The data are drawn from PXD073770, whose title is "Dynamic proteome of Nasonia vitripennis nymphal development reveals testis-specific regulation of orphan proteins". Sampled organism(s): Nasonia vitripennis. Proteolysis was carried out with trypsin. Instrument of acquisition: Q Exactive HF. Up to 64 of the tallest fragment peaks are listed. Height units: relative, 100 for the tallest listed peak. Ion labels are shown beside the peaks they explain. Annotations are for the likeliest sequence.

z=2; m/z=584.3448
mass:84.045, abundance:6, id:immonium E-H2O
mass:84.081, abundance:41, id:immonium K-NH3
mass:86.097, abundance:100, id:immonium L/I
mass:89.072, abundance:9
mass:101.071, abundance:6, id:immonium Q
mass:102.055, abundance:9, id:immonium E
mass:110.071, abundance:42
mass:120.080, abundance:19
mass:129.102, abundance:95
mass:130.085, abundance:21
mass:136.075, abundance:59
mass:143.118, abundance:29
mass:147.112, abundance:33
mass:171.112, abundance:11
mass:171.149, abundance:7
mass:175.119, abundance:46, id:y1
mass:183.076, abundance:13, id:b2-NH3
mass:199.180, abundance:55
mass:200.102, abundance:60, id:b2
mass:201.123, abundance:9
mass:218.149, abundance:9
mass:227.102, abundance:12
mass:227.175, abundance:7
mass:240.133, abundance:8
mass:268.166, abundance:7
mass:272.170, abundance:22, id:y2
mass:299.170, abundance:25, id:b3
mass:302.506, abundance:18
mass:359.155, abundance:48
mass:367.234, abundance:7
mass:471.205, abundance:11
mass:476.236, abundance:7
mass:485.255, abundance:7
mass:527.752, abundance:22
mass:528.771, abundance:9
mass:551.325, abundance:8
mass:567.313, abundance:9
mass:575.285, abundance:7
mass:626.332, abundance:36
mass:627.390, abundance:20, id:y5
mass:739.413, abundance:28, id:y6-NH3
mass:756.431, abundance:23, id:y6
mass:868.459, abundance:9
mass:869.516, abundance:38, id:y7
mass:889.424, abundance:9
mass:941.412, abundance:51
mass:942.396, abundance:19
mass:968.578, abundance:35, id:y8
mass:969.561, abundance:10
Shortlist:
  AQVLELNKPR, 0.99
Mods: none; Chemical formula: C51H90N16O15; Precursor mass error: -1.8 ppm; Bond coverage: 6 of 9; Neutral mass: 1166.675 Da